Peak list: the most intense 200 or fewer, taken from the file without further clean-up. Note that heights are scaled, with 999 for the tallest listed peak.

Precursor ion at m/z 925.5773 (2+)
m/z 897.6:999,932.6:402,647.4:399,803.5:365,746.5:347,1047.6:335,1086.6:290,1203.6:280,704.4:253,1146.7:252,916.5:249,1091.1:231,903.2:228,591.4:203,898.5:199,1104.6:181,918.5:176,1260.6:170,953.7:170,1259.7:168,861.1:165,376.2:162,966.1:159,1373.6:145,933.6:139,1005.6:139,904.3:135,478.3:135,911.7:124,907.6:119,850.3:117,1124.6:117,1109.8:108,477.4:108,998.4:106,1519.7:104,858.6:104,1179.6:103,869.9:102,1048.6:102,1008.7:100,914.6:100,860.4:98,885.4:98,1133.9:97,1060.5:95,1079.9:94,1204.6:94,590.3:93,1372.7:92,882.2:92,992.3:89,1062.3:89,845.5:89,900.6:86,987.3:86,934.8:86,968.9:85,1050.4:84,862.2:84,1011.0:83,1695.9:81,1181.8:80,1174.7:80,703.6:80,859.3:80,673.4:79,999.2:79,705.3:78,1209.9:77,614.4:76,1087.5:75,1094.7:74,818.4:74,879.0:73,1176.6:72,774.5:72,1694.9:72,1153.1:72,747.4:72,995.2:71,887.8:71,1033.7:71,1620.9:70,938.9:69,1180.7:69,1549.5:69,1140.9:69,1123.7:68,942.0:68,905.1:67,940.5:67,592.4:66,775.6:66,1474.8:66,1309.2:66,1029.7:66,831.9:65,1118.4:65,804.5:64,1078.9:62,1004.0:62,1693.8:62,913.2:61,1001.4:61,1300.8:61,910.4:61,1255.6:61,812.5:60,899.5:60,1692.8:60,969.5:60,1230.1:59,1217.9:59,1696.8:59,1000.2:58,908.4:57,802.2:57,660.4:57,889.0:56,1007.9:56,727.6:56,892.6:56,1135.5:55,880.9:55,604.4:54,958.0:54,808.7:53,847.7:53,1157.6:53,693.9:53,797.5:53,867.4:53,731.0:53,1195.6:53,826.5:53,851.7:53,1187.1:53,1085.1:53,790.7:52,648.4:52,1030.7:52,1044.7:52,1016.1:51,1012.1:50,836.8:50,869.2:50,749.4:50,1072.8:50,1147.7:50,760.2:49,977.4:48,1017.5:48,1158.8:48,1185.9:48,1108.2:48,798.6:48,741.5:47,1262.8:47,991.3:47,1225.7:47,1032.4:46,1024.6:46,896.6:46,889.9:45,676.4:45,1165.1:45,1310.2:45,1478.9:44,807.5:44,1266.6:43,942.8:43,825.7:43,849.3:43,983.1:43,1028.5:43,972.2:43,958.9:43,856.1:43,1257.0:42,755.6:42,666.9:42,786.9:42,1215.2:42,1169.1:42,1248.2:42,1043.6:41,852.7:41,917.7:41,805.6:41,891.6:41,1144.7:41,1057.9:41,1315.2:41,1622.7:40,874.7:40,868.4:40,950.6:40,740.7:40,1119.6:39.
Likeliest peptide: [+229.1629]-TFLLVDSVVGITK[+229.1629]
Confidence: high, 99%
Calculated mass: 1849.1330 Da | Error: +3.8 ppm | Share of listed intensity explained: 33% | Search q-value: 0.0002 | Protein: GTP-binding protein 8 (Gtpbp8, Q9CY28) | Location: 194-206 | Protein's organism: Mus musculus | Measured neutral mass: 1849.140 Da
Fragment annotation: y1 +K[+229.1629] (376.2), y2 +T (477.4), y3 +I (590.3), y4 +G (647.4), y5 +V (746.5), y6 +V (845.5), y7 +S (932.6), y8 +D (1047.6), y9 +V (1146.7), y10 +L (1259.7), y11 +L (1372.7), b2 +[+229.1629]-TF (478.3), b3 +L (591.4), b4 +L (704.4), b5 +V (803.5), b6 +D (918.5), b7 +S (1005.6), b8 +V (1104.6), b9 +V (1203.6), b10 +G (1260.6), b12 +IT (1474.8), b6-18 (900.6), b8-18 (1086.6), a4 (676.4), precursor-18^2+ (916.5), b3 isotope (592.4), y4 isotope (648.4), b4 isotope (705.3), y5 isotope (747.4), b5 isotope (804.5), y7 isotope (933.6), y8 isotope (1048.6), b8-18 isotope (1087.5), y9 isotope (1147.7), b9 isotope (1204.6)

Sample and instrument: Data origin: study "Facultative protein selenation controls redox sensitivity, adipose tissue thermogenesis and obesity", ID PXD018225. The sample material stems from Mus musculus. Protease for the digest: trypsin. Instrument = LTQ Orbitrap Velos; fragmentation = CID. Fragments were measured at unit resolution, so match them within 0.5 m/z.